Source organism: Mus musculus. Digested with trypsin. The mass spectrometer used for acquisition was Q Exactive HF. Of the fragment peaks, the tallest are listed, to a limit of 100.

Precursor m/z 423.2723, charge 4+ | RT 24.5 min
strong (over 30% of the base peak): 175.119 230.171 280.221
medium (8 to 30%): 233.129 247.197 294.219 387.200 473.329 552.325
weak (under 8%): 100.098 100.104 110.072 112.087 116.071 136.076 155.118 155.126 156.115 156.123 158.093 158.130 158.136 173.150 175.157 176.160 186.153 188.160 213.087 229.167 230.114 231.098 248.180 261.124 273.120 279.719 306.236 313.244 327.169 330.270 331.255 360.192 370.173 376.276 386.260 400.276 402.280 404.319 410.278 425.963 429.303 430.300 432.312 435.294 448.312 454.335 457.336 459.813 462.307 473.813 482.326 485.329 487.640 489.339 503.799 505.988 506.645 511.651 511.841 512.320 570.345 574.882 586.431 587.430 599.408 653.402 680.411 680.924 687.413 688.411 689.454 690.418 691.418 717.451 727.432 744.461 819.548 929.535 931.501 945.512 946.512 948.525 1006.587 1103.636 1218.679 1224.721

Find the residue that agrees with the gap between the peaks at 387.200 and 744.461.
A gap of 357.261 fits lysine (K) with a TMT 6/10/11-plex tag, residue mass 357.258.

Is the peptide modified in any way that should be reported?
Yes. To report: a TMT 6/10/11-plex tag on the N-terminus, a TMT 6/10/11-plex tag on K1 and a TMT 6/10/11-plex tag on K5.

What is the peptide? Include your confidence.
#1 [TMT6plex]-K[TMT6plex]PYVK[TMT6plex]PDR, probability 98%

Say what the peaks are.
- 112.087: Imm-R-NH3
- 136.076: Imm-Y
- 158.093: y1-NH3
- 175.119: y1
- 230.171: tag ion
- 273.120: y2-NH3
- 294.219: b1(2+)
- 360.192: int(PYV)
- 370.173: y3-NH3
- 387.200: y3
- 435.294: b5(3+)
- 473.813: b4(2+)
- 503.799: y6(2+)
- 505.988: b7(3+)
- 552.325: y7(2+)
- 570.345: int(K[TMT6plex]PD)
- 587.430: b1
- 717.451: int(PYVK[TMT6plex])
- 727.432: y4-NH3
- 744.461: y4
- 819.548: a3
- 929.535: int(PYVK[TMT6plex]PD)
- 1006.587: y6
- 1103.636: y7